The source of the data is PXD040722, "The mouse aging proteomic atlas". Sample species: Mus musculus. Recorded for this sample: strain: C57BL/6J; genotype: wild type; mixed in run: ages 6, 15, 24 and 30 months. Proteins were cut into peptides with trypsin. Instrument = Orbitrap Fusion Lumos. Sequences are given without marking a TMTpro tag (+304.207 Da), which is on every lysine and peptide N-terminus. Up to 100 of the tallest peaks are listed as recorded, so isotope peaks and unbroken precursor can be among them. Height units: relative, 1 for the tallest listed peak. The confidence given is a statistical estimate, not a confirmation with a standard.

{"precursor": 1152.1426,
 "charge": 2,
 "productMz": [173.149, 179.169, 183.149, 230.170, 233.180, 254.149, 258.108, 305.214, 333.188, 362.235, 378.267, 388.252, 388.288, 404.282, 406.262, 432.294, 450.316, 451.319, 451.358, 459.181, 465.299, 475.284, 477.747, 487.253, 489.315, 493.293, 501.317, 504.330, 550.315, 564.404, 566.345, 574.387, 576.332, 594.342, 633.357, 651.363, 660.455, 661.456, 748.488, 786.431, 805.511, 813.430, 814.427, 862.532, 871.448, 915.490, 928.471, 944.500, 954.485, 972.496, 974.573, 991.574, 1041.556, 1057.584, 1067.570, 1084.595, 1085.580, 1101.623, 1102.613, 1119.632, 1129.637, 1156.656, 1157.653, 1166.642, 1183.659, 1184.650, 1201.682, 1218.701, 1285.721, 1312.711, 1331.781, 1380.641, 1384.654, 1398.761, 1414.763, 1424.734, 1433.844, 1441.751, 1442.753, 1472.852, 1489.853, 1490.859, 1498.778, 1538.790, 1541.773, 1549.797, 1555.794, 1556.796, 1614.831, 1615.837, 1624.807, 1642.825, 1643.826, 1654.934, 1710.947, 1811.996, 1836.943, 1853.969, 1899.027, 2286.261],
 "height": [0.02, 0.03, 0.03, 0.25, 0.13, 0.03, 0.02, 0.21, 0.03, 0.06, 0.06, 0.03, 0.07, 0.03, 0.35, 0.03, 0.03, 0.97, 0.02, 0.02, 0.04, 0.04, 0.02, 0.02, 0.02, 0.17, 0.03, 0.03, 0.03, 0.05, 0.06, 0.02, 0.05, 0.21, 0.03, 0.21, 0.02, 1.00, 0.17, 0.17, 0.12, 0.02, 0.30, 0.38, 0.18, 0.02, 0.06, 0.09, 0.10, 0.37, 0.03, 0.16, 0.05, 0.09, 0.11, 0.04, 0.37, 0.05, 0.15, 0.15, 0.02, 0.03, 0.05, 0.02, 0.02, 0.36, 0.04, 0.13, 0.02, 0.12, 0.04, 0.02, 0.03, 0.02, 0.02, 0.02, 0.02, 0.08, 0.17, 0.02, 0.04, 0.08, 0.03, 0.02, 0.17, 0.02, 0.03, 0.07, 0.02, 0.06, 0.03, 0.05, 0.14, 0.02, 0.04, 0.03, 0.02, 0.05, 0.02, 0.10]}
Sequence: TSTGYGTLVQEGGSPIK
Reliability: high, 99%
Elemental formula: C89[13C]14H169N21[15N]4O33
Share of listed intensity explained: 75%
Cleavages seen: 16 of 16
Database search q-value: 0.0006
From protein: Succinyl-CoA:3-ketoacid coenzyme A transferase 1, mitochondrial (Oxct1, Q9D0K2)
Position in protein: 157-173
Taxon: Mus musculus
Specificity: one end was not made by the enzyme
Residues whose order the peaks leave open: none
Annotation: internal QE at 258.11, intact tag at 305.21, a1+ at 378.27, b1+ at 406.26, y1+ at 451.32, a2+ at 465.30, b2-H2O+ at 475.28, b2+ at 493.29, y2+ at 564.40, a3+ at 566.35, b3-H2O+ at 576.33, b3+ at 594.34, b4-H2O+ at 633.36, b4+ at 651.36, y3+ at 661.46, y4+ at 748.49, a5+ at 786.43, y5+ at 805.51, b5+ at 814.43, y6+ at 862.53, b6+ at 871.45, a7+ at 944.50, b7-H2O+ at 954.49, b7+ at 972.50, y7+ at 991.57, a8+ at 1057.58, b8-H2O+ at 1067.57, b8+ at 1085.58, y8-H2O+ at 1101.62, y8-NH3+ at 1102.61, y8+ at 1119.63, a9+ at 1156.66, b9-H2O+ at 1166.64, b9+ at 1184.65, y9-NH3+ at 1201.68, y9+ at 1218.70, b10+ at 1312.71, y10+ at 1331.78, b11-NH3+ at 1424.73, b11+ at 1441.75, y12+ at 1489.85, b12+ at 1498.78, b13+ at 1555.79, a14+ at 1614.83, b14-H2O+ at 1624.81, b14+ at 1642.83